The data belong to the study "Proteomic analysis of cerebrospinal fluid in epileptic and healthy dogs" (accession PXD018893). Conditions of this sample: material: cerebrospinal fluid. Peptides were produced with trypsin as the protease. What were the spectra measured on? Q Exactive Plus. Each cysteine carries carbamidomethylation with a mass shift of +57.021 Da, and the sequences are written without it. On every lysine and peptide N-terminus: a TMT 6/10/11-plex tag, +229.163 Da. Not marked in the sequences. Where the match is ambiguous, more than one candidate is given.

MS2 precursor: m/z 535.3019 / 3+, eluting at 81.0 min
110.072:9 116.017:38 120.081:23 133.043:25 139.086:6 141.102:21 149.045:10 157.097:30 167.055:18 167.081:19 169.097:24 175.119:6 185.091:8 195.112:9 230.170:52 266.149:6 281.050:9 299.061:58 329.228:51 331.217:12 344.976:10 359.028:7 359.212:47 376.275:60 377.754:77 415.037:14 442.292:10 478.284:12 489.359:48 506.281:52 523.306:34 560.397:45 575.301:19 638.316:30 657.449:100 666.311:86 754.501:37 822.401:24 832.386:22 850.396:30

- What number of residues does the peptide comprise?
  10 residues long.

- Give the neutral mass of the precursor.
  1602.884 Da, which is the difference m/z − 1.00728 multiplied by 3.

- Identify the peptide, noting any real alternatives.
  EFCPSPPALK
Probability: 0.99

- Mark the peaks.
  657.449: y4 | 666.311: b3 | 377.754: y5^2 | 376.275: y1 | 506.281: b2 | 230.170: tag ion | 329.228: y4^2 | 489.359: y2 | 359.212: b1 | 560.397: y3 | 754.501: y5 | 638.316: a3 | 157.097: int PS-CO | 850.396: b5 | 133.043: immonium C(cam) | 822.401: a5 | 169.097: int PA | 120.081: immonium F | 832.386: b5-H2O | 141.102: int PA-CO | 167.081: int PS-H2O | 331.217: a1 | 478.284: a2 | 195.112: int PP | 185.091: int PS | 266.149: int PPA

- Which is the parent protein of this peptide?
  Complement component C7 (C7, A0A8P0T2K7), residues 570 to 579; it is shared, with other genes numbering 7.

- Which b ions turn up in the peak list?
  b1, b2, b3 and b5.

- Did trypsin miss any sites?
  The peptide contains none.